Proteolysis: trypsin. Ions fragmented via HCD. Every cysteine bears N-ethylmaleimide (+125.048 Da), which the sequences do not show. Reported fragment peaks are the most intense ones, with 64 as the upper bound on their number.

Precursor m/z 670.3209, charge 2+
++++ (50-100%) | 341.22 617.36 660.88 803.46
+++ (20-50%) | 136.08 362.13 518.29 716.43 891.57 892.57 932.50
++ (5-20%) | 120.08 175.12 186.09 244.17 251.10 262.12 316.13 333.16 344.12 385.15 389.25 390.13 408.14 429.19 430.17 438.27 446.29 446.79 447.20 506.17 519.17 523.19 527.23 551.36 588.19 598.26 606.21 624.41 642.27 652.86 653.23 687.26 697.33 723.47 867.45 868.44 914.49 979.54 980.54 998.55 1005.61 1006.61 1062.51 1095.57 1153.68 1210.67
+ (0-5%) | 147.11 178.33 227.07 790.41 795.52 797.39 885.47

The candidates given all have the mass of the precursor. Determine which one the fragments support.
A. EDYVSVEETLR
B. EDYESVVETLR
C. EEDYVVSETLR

B = EDYESVVETLR. Looking at matched b and y ions, we get 6 for A, 9 for B and 4 for C.

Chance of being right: 99%
Ion assignments: 136.08 imm. Y | 175.12 y1 | 227.07 b2-H2O | 389.25 y3 | 390.13 b3-H2O | 408.14 b3 | 518.29 y4 | 519.17 b4-H2O | 606.21 b5-H2O | 617.36 y5 | 716.43 y6 | 803.46 y7 | 914.49 y8-H2O | 932.50 y8 | 1095.57 y9